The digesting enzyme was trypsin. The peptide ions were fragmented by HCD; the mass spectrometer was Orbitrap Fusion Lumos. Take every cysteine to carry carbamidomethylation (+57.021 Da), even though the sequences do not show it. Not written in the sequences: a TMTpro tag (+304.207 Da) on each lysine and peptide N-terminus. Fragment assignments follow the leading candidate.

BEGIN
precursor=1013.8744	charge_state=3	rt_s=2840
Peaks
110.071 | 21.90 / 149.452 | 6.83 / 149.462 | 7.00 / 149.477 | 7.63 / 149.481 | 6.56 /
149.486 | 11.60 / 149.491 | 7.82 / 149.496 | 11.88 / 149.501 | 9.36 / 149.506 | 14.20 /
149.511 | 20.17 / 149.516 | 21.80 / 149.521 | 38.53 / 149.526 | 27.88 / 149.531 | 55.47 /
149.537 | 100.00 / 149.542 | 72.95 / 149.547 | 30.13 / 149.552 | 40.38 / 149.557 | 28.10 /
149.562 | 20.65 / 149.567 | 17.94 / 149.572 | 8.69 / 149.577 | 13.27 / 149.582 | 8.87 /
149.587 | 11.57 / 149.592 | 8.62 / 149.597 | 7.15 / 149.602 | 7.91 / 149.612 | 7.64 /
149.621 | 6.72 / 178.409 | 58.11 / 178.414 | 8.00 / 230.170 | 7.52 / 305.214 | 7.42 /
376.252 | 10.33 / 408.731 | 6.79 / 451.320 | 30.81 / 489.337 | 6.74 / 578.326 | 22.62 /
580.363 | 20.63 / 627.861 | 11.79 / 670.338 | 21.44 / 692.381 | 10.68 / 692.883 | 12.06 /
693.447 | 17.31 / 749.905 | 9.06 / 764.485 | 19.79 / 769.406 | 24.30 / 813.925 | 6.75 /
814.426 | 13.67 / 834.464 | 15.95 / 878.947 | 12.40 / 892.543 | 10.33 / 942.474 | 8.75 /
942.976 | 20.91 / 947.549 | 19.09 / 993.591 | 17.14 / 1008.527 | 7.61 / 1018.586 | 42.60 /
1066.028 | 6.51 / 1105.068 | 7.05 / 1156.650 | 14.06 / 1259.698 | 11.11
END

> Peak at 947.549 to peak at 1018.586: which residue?
Gap: 71.037 | Match: alanine (A) | Residue mass: 71.037

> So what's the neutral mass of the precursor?
Using (m/z − 1.00728) × 3, the mass is 3038.601 Da.

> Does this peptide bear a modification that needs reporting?
No, there is none to report.

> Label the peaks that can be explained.
451.320 is y1, 580.363 is y2, 693.447 is y3, 764.485 is y4, 892.543 is y5, 993.591 is y6, 1156.650 is y7, 942.976 is y13++, 376.252 is b1, 489.337 is b2, 834.464 is b6, 947.549 is b7, 1018.586 is b8, 578.326 is b9++, 627.861 is b10++, 692.381 is b11++, 813.925 is b13++, 942.474 is b15++, 110.071 is immonium H, 305.214 is tag ion, 692.883 is b11++ isotope

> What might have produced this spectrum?
1. AINSSGLAHVENEEQYTQALEK | probable, 90%